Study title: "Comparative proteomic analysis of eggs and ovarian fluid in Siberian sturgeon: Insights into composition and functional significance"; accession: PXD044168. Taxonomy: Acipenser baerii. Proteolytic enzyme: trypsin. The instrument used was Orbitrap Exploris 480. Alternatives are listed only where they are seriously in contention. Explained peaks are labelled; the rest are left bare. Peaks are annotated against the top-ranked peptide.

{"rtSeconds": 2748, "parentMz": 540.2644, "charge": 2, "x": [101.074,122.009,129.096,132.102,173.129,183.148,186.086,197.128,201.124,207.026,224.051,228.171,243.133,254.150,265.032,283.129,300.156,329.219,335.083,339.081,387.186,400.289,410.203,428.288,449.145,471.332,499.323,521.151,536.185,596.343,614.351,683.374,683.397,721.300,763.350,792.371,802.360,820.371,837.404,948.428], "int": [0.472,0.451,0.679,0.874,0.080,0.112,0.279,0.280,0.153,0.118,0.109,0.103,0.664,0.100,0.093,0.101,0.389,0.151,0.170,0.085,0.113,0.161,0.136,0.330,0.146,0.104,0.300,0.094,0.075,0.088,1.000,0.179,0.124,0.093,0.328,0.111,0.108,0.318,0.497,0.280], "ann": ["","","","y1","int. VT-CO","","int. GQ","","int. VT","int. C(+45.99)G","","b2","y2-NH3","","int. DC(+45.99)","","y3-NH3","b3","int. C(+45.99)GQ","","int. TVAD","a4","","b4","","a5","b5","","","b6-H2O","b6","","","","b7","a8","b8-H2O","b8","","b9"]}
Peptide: KVTVADC(+45.99)GQL (99%)
Modified residues: methylthio (MMTS) blocking on C7
Chemical formula: C44H78N12O15S2
Precursor mass error: -0.8 ppm
Cleavages seen: 8 of 9
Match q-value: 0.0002
Measured neutral mass: 1078.514 Da